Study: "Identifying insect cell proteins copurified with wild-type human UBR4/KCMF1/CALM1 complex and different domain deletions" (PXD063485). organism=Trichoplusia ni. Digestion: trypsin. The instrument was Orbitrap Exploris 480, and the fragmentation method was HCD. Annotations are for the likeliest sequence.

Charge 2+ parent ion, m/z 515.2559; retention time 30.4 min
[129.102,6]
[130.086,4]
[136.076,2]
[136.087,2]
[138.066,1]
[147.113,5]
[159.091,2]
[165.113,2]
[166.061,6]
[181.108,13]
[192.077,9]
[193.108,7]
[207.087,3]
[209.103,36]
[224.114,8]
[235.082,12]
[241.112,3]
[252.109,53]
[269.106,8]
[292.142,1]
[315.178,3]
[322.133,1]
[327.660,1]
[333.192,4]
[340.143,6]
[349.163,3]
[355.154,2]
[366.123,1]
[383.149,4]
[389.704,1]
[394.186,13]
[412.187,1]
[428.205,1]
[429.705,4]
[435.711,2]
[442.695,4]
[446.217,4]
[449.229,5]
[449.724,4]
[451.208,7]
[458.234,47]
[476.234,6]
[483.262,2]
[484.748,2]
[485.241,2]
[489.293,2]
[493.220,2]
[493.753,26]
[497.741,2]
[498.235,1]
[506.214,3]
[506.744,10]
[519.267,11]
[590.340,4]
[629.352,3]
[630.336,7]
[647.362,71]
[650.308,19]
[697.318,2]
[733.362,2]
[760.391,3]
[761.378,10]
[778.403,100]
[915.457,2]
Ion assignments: 147.113 = y1 | 333.192 = y2 | 489.293 = y3 | 590.340 = y4 | 647.362 = y5 | 778.403 = y6 | 389.704 = y6^2 | 915.457 = y7 | 458.234 = y7^2 | 252.109 = b2 | 383.149 = b3 | 697.318 = b6 | 349.163 = b6^2 | 129.102 = y1-18 | 130.086 = y1-17 | 629.352 = y5-18 | 630.336 = y5-17 | 315.178 = y5-18^2 | 760.391 = y6-18 | 761.378 = y6-17 | 449.229 = y7-18^2 | 449.724 = y7-17^2 | 224.114 = a2 | 355.154 = a3 | 506.744 = prec-17^2 | 241.112 = internal HM-28 | 269.106 = internal HM | 446.217 = internal MGTR | 159.091 = imm W
Top candidate: [Carbamyl]-AHMGTRWK (85%)
Modifications: carbamylation on the N-terminus
Calculated monoisotopic mass: 1028.4974 Da
Precursor mass error: -0.2 ppm
Explained intensity: 64%
Bond coverage: 7 of 7
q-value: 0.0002
From protein: Small ribosomal subunit protein uS12 (LOC113494599, A0A7E5VKI7)
Measured neutral mass: 1028.497 Da
Order not shown by the fragments: none